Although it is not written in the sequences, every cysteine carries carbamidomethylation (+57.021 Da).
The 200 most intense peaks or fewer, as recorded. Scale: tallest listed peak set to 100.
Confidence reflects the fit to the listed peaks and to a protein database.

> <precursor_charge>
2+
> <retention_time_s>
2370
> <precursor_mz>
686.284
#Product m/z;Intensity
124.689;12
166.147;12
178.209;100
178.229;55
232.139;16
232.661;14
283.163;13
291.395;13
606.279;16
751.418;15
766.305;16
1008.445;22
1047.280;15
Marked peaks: 232.139: y2; 606.279: y5; 766.305: y6; 1008.445: y7
Rank 1: ESM(ox)K(gg)CGMWGR (0.90)
Mods: oxidation on M3 and a diglycine remnant of ubiquitin on K4
Theoretical neutral mass: 1370.5530 Da
Share of listed intensity explained: 22%
Bond coverage: 4 of 9
Source protein: RNA-binding protein RO60 (RO60, P10155)
Protein positions: 137-146
Species: Homo sapiens
Residues whose order the peaks leave open: E1-M3, G6-W8, G9-R10

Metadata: Material from Homo sapiens was analysed. Cleaved with trypsin. Run on Orbitrap Fusion Lumos, fragmented with HCD.